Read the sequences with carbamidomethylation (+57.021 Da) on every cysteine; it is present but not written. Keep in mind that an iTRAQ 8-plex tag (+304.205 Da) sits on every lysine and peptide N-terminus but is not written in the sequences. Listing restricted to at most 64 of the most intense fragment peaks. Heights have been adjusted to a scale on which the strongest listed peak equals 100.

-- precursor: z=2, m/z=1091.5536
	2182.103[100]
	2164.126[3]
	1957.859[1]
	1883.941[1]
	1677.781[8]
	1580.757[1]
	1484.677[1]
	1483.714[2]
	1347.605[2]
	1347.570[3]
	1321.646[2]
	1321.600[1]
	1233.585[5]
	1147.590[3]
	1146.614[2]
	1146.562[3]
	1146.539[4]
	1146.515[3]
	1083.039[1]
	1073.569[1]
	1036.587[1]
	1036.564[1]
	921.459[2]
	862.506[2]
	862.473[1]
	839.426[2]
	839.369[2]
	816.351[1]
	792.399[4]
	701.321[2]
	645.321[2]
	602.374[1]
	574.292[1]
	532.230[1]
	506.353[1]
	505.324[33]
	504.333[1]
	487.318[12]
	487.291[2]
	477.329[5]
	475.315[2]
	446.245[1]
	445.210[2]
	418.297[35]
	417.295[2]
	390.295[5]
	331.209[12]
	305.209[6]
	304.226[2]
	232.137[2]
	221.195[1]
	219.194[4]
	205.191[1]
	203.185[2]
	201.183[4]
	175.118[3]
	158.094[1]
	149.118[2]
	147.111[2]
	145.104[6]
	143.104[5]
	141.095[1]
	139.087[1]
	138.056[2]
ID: LSPPYSSPQEFAQDVGR [0.99]
Formula: C90[13C]7H148N25[15N]O31
Monoisotopic mass: 2181.1009 Da
Matched intensity: 74%
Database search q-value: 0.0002
Protein: Tripartite motif containing 28 (TRIM28, A0ABI8AP92)
Species: Felis catus
Precursor neutral mass: 2181.093 Da
Order not fixed by the main ion series: P4-Y5, P8-Q9
Peaks accounted for: 158.094 y1-NH3, 175.118 y1, 232.137 y2, 331.209 y3, 390.295 a1, 418.297 b1, 445.210 int SPPY, 446.245 y4, 477.329 a2, 487.318 b2-H2O, 505.324 b2, 574.292 y5, 602.374 b3, 645.321 y6, 701.321 int PQEFAQ, 792.399 y7, 862.506 b5, 921.459 y8, 1036.564 b7, 1083.039 precursor-NH3++, 1146.562 y10, 1233.585 y11, 1580.757 y14, 1677.781 y15, 2182.103 precursor

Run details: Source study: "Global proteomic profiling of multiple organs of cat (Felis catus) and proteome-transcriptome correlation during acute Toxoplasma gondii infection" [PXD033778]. The biological source of the sample is Felis catus. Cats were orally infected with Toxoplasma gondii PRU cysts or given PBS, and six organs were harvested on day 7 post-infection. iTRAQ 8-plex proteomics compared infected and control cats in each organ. Sample details: time: 7 days post-infection. Peptides were produced with trypsin as the protease. The instrument in this experiment was TripleTOF 5600.